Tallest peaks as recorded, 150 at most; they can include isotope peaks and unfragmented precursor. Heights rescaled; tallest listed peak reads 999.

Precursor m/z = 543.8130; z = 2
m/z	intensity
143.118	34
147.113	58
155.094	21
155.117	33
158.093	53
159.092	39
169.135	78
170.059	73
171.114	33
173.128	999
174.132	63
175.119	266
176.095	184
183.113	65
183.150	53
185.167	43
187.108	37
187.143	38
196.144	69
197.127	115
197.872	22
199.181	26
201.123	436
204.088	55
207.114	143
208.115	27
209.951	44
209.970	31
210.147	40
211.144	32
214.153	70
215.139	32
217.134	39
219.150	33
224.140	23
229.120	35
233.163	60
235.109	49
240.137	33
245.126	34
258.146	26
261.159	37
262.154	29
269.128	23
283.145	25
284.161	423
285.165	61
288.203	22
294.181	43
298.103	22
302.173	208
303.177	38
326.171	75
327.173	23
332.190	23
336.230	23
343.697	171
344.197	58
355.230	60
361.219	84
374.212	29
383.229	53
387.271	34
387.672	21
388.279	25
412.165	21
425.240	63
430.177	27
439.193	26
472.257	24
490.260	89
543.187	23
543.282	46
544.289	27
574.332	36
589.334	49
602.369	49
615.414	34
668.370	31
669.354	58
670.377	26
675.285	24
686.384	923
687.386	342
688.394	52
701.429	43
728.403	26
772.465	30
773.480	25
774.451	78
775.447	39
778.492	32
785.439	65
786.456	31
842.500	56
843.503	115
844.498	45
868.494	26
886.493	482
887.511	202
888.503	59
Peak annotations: 158.093: y1-NH3, 169.135: int. VP-CO, 173.128: a2, 174.132: a2+i, 175.119: y1, 183.113: b2-H2O, 187.108: int. VS, 197.127: int. VP, 201.123: b2, 229.120: int. VE, 245.126: y2-NH3, 262.154: y2, 284.161: b3-H2O, 285.165: b3-H2O+i, 302.173: b3, 303.177: b3+i, 326.171: int. PVE, 327.173: int. PVE+i, 343.697: y6²⁺, 344.197: y6²⁺+i, 361.219: y3, 383.229: b4-H2O, 425.240: int. VPVE, 472.257: y4-H2O, 490.260: y4, 589.334: y5, 668.370: y6-H2O, 669.354: y6-NH3, 686.384: y6, 687.386: y6+i, 688.394: y6+2i, 785.439: y7, 868.494: y8-H2O, 886.493: y8
Rank 1: TVTVPVEVSR, confident, 99%
Modifications: none; Precursor error: +3.1 ppm; Bond coverage: 8 of 9; Species: Homo sapiens; Stretches of unproven order: T1-V2

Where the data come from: The specimen is from Homo sapiens. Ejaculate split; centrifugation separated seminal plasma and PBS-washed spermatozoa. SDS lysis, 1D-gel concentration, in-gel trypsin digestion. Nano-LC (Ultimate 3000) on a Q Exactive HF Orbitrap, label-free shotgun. Sample details: material: seminal plasma; clinical group: healthy normozoospermic fertile. Enzymatic digestion was performed using trypsin. Instrument = Q Exactive HF.